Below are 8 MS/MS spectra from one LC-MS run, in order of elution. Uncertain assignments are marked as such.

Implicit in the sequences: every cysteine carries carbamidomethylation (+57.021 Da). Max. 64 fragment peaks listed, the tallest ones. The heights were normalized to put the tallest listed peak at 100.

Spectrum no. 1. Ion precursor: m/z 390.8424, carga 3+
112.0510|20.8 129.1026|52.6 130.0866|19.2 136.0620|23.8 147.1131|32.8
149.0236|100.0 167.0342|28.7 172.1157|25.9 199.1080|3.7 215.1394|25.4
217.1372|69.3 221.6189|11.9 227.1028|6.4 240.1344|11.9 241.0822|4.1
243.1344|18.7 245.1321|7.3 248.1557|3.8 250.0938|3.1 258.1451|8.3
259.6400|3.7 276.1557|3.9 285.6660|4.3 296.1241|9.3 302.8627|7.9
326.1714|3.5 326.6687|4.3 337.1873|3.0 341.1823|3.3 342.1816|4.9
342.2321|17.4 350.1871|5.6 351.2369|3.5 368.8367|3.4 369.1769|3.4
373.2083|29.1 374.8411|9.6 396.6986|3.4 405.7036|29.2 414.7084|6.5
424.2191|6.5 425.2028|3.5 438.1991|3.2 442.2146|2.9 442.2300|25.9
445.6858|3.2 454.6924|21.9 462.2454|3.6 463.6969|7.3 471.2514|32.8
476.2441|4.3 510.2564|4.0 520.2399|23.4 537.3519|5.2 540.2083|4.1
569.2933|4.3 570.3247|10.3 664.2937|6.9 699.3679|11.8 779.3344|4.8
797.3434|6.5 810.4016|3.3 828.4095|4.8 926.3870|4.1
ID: MLEEKS[+79.9663]PEK
Confidence: 99%
Precursor error: +1.2 ppm
Backbone bonds with an ion: 7 of 8
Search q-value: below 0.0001
Neutral mass: 1169.505 Da
What each peak is:
147.1131  y1
276.1557  y2
373.2083  y3
540.2083  y4
797.3434  y6
926.3870  y7
463.6969  y7^2+
520.2399  y8^2+
245.1321  b2
129.1026  y1-H2O
130.0866  y1-NH3
258.1451  y2-H2O
442.2300  y4-H3PO4
221.6189  y4-H3PO4^2+
570.3247  y5-H3PO4
285.6660  y5-H3PO4^2+
699.3679  y6-H3PO4
779.3344  y6-H2O
350.1871  y6-H3PO4^2+
828.4095  y7-H3PO4
414.7084  y7-H3PO4^2+
454.6924  y7-H2O^2+
471.2514  y8-H3PO4^2+
217.1372  a2
199.1080  internal PE-CO
215.1394  internal LE-CO
227.1028  internal PE
243.1344  internal LE

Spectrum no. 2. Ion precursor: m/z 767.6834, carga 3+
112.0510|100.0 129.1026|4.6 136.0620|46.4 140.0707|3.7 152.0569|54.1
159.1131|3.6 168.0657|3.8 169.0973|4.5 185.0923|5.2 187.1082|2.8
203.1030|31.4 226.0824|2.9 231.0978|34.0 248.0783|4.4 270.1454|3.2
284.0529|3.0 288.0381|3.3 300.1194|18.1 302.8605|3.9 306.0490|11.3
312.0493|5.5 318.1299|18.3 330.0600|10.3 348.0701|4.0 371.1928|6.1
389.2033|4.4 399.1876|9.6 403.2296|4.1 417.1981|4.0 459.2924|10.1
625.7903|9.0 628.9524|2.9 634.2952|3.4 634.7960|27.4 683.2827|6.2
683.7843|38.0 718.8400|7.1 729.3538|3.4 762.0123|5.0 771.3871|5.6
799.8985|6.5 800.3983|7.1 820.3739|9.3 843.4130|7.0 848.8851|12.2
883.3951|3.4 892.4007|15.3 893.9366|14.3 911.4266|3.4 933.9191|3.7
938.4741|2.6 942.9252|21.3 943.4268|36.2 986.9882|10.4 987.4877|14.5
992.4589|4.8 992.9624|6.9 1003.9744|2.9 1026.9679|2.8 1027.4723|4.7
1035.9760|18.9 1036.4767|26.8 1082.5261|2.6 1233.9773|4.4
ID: TESVTSGPM[+15.9949]SPEGSPSKS[+79.9663]PSKK
Confidence: 70%
Competing matches: TESVTSGPM[+15.9949]SPEGSPS[+79.9663]KSPSKK (prob. 15%)
These differ only in where the modification sits.
Neutral mass: 2300.028 Da
What each peak is, assuming the first:
459.2924  y4
938.4741  y8
1082.5261  y10
820.3739  y15^2+
848.8851  y16^2+
892.4007  y17^2+
942.9252  y18^2+
992.4589  y19^2+
1035.9760  y20^2+
231.0978  b2
318.1299  b3
417.1981  b4
129.1026  y1-H2O
771.3871  y15-H3PO4^2+
799.8985  y16-H3PO4^2+
843.4130  y17-H3PO4^2+
883.3951  y17-H2O^2+
893.9366  y18-H3PO4^2+
933.9191  y18-H2O^2+
986.9882  y20-H3PO4^2+
1003.9744  y20-CH4SO^2+
1026.9679  y20-H2O^2+
300.1194  b3-H2O
399.1876  b4-H2O
203.1030  a2
389.2033  a4
762.0123  precursor-NH3^3+
800.3983  y16-H3PO4^2+ M+1
943.4268  y18^2+ M+1
987.4877  y20-H3PO4^2+ M+1
992.9624  y19^2+ M+1
1027.4723  y20-H2O^2+ M+1
1036.4767  y20^2+ M+1

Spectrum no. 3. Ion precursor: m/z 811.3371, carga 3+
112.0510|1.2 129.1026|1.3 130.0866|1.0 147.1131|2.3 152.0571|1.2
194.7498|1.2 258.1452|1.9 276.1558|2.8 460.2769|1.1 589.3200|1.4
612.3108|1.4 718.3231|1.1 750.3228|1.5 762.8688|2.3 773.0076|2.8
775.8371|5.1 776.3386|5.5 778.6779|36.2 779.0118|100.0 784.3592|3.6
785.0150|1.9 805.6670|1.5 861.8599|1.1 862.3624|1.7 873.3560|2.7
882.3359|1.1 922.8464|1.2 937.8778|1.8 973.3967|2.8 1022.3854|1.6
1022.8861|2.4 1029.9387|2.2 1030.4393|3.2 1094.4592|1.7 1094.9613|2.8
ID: RESVAS[+79.9663]GDDRAEEDMDEAIEK
Confidence: 50%
Competing matches: RES[+79.9663]VASGDDRAEEDMDEAIEK (prob. 40%)
These differ only in where the modification sits.
Neutral mass: 2430.989 Da
What each peak is, assuming the first:
147.1131  y1
276.1558  y2
460.2769  y4
589.3200  y5
718.3231  y12^2+
775.8371  y13^2+
861.8599  y15^2+
882.3359  b8
1022.3854  b18^2+
129.1026  y1-H2O
130.0866  y1-NH3
258.1452  y2-H2O
612.3108  b6-H3PO4
784.3592  b8-H3PO4
750.3228  b14-H3PO4^2+
873.3560  b16-H3PO4^2+
937.8778  b17-H3PO4^2+
973.3967  b18-H3PO4^2+
1029.9387  b19-H3PO4^2+
1094.4592  b20-H3PO4^2+
778.6779  precursor-H3PO4^3+
805.6670  precursor-NH3^3+
776.3386  y13^2+ M+1
862.3624  y15^2+ M+1
1022.8861  b18^2+ M+1
1030.4393  b19-H3PO4^2+ M+1
1094.9613  b20-H3PO4^2+ M+1

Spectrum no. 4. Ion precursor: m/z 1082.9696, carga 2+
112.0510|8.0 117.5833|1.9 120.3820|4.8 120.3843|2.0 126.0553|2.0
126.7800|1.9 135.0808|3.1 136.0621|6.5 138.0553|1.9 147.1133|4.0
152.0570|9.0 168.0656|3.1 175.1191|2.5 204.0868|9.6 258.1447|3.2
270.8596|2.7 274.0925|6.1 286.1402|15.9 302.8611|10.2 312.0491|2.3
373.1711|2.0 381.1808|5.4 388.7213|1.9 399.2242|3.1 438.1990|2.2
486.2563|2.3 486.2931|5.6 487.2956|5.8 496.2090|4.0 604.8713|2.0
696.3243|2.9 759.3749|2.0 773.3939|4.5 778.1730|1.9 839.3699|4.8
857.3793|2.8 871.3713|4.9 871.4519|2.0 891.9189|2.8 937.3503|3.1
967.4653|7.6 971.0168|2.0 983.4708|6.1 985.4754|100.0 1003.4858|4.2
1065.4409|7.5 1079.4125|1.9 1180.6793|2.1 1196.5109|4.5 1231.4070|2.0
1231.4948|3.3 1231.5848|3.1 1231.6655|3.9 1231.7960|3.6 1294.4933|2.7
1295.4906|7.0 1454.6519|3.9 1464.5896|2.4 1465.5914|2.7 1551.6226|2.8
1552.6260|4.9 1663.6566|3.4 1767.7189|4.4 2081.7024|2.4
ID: GDIISQSGLSNS[+79.9663]TESLDSM[+15.9949]K
Confidence: 40%
Competing matches: GDIISQSGLS[+79.9663]NSTESLDSM[+15.9949]K (prob. 30%); GDIISQSGLSNST[+79.9663]ESLDSM[+15.9949]K (prob. 25%)
These differ only in where the modification sits.
Neutral mass: 2163.925 Da
What each peak is, assuming the first:
147.1133  y1
381.1808  y3
496.2090  y4
696.3243  y6
1294.4933  y11
1464.5896  y13
1551.6226  y14
286.1402  b3
399.2242  b4
486.2563  b5
871.4519  b9
1196.5109  y11-H3PO4
1767.7189  b17-NH3
258.1447  a3
1465.5914  y13 M+1
1552.6260  y14 M+1

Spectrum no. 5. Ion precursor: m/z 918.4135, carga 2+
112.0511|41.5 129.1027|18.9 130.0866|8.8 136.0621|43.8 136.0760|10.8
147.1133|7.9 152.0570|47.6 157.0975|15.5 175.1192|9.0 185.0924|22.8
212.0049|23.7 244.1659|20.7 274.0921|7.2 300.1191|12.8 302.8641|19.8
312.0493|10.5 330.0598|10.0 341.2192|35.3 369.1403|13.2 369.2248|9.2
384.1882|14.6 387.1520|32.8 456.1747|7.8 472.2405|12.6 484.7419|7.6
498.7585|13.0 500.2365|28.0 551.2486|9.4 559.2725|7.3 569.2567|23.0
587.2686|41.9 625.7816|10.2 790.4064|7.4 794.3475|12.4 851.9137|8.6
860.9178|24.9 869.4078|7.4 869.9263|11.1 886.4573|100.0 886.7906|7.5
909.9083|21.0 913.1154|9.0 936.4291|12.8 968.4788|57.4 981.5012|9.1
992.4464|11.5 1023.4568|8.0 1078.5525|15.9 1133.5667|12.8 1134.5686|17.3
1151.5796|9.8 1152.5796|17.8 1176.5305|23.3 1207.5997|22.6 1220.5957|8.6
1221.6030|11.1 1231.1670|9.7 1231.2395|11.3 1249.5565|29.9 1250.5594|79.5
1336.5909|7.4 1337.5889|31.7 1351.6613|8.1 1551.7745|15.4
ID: SPSDLSPESPMLSS[+79.9663]PPK
Confidence: 75%
Competing matches: SPSDLSPESPMLS[+79.9663]SPPK (prob. 20%)
These differ only in where the modification sits.
Neutral mass: 1834.812 Da
What each peak is, assuming the first:
147.1133  y1
244.1659  y2
341.2192  y3
936.4291  y8
1023.4568  y9
1249.5565  y11
1336.5909  y12
185.0924  b2
387.1520  b4
500.2365  b5
587.2686  b6
129.1027  y1-H2O
130.0866  y1-NH3
1151.5796  y11-H3PO4
369.1403  b4-H2O
569.2567  b6-H2O
157.0975  a2
472.2405  a5
559.2725  a6
300.1191  internal PSD

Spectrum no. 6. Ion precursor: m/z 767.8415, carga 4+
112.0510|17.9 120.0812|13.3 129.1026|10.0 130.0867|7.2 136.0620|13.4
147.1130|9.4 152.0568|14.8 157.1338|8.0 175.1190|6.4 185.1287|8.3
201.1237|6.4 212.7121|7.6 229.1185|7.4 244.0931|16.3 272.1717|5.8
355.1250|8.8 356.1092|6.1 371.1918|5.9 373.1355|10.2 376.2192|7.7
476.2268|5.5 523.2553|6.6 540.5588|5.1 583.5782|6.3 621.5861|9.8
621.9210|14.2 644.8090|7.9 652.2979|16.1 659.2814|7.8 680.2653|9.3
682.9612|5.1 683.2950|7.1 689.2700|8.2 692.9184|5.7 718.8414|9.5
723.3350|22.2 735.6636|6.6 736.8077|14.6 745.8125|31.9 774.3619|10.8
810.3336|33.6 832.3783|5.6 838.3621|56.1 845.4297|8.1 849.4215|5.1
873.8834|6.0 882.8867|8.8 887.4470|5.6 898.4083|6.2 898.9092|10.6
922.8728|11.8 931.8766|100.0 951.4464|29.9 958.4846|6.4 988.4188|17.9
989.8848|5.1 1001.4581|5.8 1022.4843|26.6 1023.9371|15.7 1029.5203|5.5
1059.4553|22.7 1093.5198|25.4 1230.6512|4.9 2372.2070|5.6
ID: KSEPSS[+79.9663]PDHGSSTIEQDLAALDAEM[+15.9949]TQK
Confidence: 50%
Competing matches: KS[+79.9663]EPSSPDHGSSTIEQDLAALDAEM[+15.9949]TQK (prob. 20%); KSEPS[+79.9663]SPDHGSSTIEQDLAALDAEM[+15.9949]TQK (prob. 20%)
These differ only in where the modification sits.
Neutral mass: 3067.337 Da
What each peak is, assuming the first:
147.1130  y1
376.2192  y3
523.2553  y4
652.2979  y5
723.3350  y6
838.3621  y7
951.4464  y8
476.2268  y8^2+
1022.4843  y9
1093.5198  y10
689.2700  b13^2+
745.8125  b14^2+
810.3336  b15^2+
540.5588  b15^3+
931.8766  b17^2+
621.5861  b17^3+
988.4188  b18^2+
659.2814  b18^3+
1023.9371  b19^2+
682.9612  b19^3+
1059.4553  b20^2+
129.1026  y1-H2O
130.0867  y1-NH3
774.3619  y7-CH4SO
887.4470  y8-CH4SO
958.4846  y9-CH4SO
1029.5203  y10-CH4SO
680.2653  b13-H2O^2+
736.8077  b14-H2O^2+
882.8867  b17-H3PO4^2+
922.8728  b17-H2O^2+
157.1338  internal LA-CO
185.1287  internal LA
201.1237  internal DL-CO
229.1185  internal DL
244.0931  internal QD
355.1250  internal EQD-H2O
371.1918  internal IEQ
373.1355  internal EQD
621.9210  b17^3+ M+1
683.2950  b19^3+ M+1

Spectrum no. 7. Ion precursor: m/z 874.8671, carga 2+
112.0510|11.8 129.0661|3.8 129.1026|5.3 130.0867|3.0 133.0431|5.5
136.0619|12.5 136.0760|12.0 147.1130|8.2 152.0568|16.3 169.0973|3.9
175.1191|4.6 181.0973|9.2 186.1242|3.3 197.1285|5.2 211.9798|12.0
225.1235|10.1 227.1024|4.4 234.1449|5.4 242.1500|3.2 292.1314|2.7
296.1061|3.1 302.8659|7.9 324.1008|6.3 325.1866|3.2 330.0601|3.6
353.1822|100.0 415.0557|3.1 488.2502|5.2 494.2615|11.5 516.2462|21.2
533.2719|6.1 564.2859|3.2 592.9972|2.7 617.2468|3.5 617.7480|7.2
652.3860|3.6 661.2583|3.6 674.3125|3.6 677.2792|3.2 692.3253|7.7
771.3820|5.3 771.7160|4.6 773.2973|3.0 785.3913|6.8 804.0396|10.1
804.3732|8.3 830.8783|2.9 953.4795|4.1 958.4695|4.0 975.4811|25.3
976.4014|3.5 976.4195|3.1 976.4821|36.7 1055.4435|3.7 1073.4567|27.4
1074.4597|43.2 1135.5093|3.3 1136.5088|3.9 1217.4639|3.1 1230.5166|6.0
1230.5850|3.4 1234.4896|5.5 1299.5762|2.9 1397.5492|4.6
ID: [-17.0265]-QLQYCPSVES[+79.9663]PYSK
Confidence: 99%
Precursor error: +1.8 ppm
Backbone bonds with an ion: 9 of 13
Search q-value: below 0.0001
Neutral mass: 1747.720 Da
What each peak is:
147.1130  y1
234.1449  y2
494.2615  y4
661.2583  y5
976.4014  y8
1073.4567  y9
617.2468  y10^2+
225.1235  b2
353.1822  b3
516.2462  b4
129.1026  y1-H2O
130.0867  y1-NH3
692.3253  y6-H3PO4
975.4811  y9-H3PO4
1055.4435  y9-H2O
1135.5093  y10-H3PO4
197.1285  a2
325.1866  a3
488.2502  a4
242.1500  internal LQ
292.1314  internal QY
296.1061  internal YC-CO
324.1008  internal YC
133.0431  Imm-C(cam)
136.0760  Imm-Y
1136.5088  y10-H3PO4 M+1

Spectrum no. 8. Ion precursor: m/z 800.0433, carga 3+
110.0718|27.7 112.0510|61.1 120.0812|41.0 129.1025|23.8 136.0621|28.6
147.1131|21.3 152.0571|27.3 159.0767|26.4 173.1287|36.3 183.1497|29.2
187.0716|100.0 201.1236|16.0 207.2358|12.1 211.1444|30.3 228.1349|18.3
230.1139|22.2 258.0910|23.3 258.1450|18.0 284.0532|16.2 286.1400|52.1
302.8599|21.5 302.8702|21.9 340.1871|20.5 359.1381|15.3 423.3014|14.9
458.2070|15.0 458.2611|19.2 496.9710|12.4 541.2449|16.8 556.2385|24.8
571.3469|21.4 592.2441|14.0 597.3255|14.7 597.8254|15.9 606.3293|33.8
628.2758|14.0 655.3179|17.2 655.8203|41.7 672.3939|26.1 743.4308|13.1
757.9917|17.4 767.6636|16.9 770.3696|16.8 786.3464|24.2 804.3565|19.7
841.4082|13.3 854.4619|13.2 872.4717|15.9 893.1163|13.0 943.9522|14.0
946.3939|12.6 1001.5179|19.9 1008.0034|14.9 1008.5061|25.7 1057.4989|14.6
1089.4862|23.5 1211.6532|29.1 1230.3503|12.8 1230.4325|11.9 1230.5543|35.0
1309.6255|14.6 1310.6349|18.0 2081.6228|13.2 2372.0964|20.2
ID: GEVPCTVTSASPLEEATLS[+79.9663]ELK
Confidence: 90%
Precursor error: +2.4 ppm
Backbone bonds with an ion: 7 of 21
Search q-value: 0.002
Neutral mass: 2397.108 Da
What each peak is:
147.1131  y1
556.2385  y4
770.3696  y6
841.4082  y7
1309.6255  y11
655.3179  y11^2+
187.0716  b2
286.1400  b3
1089.4862  b11
129.1025  y1-H2O
458.2611  y4-H3PO4
571.3469  y5-H3PO4
672.3939  y6-H3PO4
743.4308  y7-H3PO4
872.4717  y8-H3PO4
1001.5179  y9-H3PO4
541.2449  y9-H2O^2+
1211.6532  y11-H3PO4
606.3293  y11-H3PO4^2+
1008.0034  y19-H3PO4^2+
159.0767  a2
258.1450  a3
340.1871  internal PLE
359.1381  internal PCT
458.2070  internal VPCT
1008.5061  y19-H3PO4^2+ M+1
1310.6349  y11 M+1

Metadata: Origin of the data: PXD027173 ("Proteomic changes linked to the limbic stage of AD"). The sample analysed here came from Homo sapiens. Postmortem brain regions affected in the limbic stage of Alzheimer's disease (Braak III-IV) were compared with control brains by global proteomics, acetylation stoichiometry and phosphoproteomics. The regions are total hippocampus, CA1, entorhinal cortex and perirhinal cortex. Only 7 runs are deposited here, all from Alzheimer's disease tissue, mostly phosphoproteome runs. Conditions of this sample: material: brain tissue, entorhinal cortex; clinical group: Alzheimer's disease (Braak stage III-IV); extract: Fe(III)-IMAC phosphopeptide enrichment. Proteins were digested with trypsin. Fragment spectra were generated by HCD and measured on Q Exactive HF.